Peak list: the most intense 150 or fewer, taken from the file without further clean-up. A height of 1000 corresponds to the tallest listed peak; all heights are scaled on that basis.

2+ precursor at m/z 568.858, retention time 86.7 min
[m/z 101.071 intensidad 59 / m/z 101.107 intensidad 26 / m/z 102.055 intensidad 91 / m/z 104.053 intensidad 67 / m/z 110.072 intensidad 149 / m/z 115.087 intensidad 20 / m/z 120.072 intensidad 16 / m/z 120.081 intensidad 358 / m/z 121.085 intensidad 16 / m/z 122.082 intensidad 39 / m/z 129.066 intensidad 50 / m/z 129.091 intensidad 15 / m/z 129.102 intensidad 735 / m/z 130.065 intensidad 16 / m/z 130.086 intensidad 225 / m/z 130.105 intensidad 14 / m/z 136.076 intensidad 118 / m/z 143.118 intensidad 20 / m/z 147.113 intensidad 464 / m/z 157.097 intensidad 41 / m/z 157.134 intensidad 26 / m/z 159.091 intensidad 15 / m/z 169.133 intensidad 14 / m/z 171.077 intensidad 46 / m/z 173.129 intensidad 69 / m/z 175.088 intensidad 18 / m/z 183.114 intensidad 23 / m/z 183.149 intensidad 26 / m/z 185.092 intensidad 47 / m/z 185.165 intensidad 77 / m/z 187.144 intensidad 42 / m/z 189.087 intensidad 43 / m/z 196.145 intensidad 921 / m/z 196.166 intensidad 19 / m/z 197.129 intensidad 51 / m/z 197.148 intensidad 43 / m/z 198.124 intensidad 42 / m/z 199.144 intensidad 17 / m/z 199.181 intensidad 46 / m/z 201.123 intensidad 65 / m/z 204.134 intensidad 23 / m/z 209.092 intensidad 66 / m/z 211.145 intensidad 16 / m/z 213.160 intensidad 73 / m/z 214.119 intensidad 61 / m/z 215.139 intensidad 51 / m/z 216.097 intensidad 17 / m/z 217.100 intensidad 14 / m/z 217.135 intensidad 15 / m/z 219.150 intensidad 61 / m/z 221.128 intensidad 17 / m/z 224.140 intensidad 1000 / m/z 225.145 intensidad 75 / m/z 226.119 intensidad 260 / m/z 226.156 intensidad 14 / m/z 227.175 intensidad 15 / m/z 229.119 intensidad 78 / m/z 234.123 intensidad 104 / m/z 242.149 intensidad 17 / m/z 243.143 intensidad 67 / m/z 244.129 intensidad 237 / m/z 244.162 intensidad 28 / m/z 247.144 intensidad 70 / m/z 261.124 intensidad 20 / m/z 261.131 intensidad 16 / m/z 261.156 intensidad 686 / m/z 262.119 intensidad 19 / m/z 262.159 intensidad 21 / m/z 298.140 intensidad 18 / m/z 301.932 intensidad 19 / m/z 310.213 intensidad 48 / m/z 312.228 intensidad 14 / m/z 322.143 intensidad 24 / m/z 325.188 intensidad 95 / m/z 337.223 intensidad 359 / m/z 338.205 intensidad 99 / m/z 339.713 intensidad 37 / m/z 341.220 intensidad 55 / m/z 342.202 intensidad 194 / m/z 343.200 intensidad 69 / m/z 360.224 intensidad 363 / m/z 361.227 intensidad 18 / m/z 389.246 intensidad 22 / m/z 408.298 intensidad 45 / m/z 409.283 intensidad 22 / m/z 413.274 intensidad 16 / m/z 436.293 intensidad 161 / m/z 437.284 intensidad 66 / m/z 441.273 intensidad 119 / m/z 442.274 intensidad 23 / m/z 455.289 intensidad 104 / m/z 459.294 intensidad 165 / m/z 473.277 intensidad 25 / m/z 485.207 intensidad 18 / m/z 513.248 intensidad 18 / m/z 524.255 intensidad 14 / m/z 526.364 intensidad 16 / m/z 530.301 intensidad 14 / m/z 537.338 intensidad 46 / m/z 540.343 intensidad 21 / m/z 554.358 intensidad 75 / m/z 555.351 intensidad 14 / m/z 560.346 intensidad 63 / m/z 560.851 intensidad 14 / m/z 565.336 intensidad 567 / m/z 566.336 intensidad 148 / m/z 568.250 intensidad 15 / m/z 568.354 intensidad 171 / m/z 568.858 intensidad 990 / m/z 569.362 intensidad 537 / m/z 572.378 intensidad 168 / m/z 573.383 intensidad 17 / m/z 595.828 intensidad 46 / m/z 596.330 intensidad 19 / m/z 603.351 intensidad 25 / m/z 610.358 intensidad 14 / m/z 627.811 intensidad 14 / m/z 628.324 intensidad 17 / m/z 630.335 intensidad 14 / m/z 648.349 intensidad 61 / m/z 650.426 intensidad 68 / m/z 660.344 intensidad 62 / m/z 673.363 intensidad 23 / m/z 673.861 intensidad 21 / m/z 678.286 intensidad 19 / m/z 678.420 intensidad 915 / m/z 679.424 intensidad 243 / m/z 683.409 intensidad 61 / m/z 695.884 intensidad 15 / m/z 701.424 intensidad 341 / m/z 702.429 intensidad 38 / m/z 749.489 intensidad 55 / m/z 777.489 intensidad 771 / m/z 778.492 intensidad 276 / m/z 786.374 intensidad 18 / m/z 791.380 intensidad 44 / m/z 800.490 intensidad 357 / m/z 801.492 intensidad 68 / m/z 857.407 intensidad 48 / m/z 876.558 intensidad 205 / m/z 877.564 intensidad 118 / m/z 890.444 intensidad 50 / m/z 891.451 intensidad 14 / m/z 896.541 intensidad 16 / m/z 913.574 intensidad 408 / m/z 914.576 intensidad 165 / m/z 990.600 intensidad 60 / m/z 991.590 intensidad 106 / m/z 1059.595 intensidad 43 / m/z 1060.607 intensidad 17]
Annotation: nothing assigned
Candidate: unassigned
Observed mass: 1135.701 Da

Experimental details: Organism of origin: Mus musculus. Conditions of this sample: strain: C57BL/10J; extract: SDS lysate, MED FASP LysC and trypsin digest. Protease for the digest: trypsin. Mass spectrometer: Q Exactive HF. Fragmentation method: HCD.